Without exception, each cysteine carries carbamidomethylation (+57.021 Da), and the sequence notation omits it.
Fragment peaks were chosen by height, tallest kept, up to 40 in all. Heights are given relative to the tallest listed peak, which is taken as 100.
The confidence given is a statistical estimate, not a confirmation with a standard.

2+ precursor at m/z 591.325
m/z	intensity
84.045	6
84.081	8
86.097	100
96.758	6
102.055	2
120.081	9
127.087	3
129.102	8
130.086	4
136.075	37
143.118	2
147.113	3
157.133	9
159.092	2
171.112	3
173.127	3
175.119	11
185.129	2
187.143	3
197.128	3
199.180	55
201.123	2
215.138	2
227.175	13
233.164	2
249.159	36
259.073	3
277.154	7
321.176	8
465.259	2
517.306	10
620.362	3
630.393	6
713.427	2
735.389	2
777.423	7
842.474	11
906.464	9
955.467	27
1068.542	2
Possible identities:
1. LLGYDSLVSSK	almost certain
Mods: none
Elemental formula: C53H88N12O18
Matched intensity: 65%
Backbone bonds with an ion: 6 of 10
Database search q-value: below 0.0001
Source protein: VPS10 domain-containing protein (TRIADDRAFT_64119, B3S340)
Position in protein: 124-134
Measured neutral mass: 1180.635 Da
Order taken from the database: G3-Y4, S6-V8
Identified fragments:
84.045	6	?
84.081	8	imm(K-NH3)
86.097	100	imm(L/I)
96.758	6	?
102.055	2	?
120.081	9	?
127.087	3	?
129.102	8	y1-H2O
130.086	4	y1-NH3
136.075	37	imm(Y)
143.118	2	internal-LG-CO
147.113	3	y1
157.133	9	?
159.092	2	?
171.112	3	internal-LG
173.127	3	internal-SL-CO
175.119	11	?
185.129	2	?
187.143	3	?
197.128	3	?
199.180	55	a2
201.123	2	internal-SL
215.138	2	?
227.175	13	b2
233.164	2	?
249.159	36	?
259.073	3	?
277.154	7	?
321.176	8	y3
465.259	2	?
517.306	10	?
620.362	3	y6
630.393	6	?
713.427	2	?
735.389	2	y7
777.423	7	?
842.474	11	?
906.464	9	?
955.467	27	y9
1068.542	2	y10
Likely also present: YIEM(+15.99)ISAAIR (2+), giving 175.12 y1, 277.15 b2, 517.31 y5, 630.39 y6, 777.42 y7, 906.46 y8

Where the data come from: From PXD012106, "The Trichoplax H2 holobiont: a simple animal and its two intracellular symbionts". Origin (species): Trichoplax sp. H2. Sample conditions: material: whole animals. Peptides were generated by digestion with trypsin. The instrument in this experiment was Q Exactive; ions were fragmented by HCD.